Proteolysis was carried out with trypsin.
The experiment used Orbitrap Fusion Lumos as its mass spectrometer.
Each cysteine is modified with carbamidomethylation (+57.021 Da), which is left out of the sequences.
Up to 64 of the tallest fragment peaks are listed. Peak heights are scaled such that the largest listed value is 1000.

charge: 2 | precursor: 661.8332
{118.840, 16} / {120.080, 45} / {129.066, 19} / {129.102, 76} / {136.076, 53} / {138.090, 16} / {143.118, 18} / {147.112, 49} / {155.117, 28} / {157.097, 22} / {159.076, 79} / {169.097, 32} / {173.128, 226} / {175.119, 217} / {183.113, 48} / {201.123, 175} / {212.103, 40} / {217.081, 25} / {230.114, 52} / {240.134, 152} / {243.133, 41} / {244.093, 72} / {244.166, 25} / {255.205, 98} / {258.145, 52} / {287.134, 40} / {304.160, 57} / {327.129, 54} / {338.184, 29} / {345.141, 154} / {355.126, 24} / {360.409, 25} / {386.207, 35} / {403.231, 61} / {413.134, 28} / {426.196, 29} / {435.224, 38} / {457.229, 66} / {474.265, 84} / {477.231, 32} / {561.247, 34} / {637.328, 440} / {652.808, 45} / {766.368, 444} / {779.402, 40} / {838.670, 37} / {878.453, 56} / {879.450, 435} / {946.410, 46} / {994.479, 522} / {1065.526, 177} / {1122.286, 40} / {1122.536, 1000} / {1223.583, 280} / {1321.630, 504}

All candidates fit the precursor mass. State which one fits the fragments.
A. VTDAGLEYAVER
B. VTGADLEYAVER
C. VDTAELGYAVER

Option B: VTGADLEYAVER. b and y ions with a match: 10 for A, 13 for B and 6 for C.

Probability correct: 99%
Peaks accounted for:
129.066 int(GA)
136.076 imm(Y)
159.076 int(TG)
173.128 a2
175.119 y1
183.113 b2-H2O
201.123 b2
212.103 int(TGA-H2O)
230.114 int(TGA)
240.134 b3-H2O
243.133 int(LE)
244.093 int(GAD)
258.145 b3
287.134 y2-NH3
304.160 y2
345.141 int(TGAD)
386.207 y3-NH3
403.231 y3
426.196 b5-H2O
474.265 y4
477.231 int(LEYA)
637.328 y5
766.368 y6
879.450 y7
994.479 y8
1065.526 y9
1122.536 y10
1223.583 y11